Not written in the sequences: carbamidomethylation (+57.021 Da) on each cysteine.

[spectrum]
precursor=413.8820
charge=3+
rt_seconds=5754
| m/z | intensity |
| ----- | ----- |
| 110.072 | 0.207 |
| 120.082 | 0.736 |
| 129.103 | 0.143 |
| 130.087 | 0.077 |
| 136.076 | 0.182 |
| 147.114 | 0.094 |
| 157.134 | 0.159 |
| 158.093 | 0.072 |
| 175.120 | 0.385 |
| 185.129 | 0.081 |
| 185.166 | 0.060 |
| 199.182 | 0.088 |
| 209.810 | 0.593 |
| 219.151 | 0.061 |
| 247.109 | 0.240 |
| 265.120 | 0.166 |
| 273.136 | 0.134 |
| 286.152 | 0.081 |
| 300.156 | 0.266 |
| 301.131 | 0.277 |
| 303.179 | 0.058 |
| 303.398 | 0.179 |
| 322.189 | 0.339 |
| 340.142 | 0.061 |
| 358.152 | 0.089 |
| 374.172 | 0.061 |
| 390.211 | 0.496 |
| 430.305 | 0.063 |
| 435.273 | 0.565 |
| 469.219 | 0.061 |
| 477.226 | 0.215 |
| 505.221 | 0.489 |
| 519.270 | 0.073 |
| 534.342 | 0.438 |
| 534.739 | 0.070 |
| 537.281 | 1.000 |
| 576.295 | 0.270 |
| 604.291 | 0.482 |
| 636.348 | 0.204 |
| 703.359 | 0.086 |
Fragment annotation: 175.120 = y1 +R, 303.179 = y2 +Q, 390.211 = y3 +S, 537.281 = y4 +F, 636.348 = y5 +V, 301.131 = b2 +HY, 358.152 = b3 +G, 505.221 = b4 +F, 604.291 = b5 +V, 703.359 = b6 +V, 158.093 = y1-NH3, 286.152 = y2-NH3, 519.270 = y4-H2O, 340.142 = b3-H2O, 273.136 = a2, 477.226 = a4, 576.295 = a5, 110.072 = immonium H, 120.082 = immonium F, 136.076 = immonium Y
Match: HYGFVVFSQR
Match confidence: near certain
PTMs: none
Monoisotopic mass: 1238.6196 Da
Error: +3.6 ppm
Bonds covered: 8 of 9
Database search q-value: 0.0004
Order not fixed by the main ion series: H1-Y2

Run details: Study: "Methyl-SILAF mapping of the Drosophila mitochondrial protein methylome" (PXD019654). Species sampled: Drosophila melanogaster. enzyme=trypsin. The fragments were produced by HCD.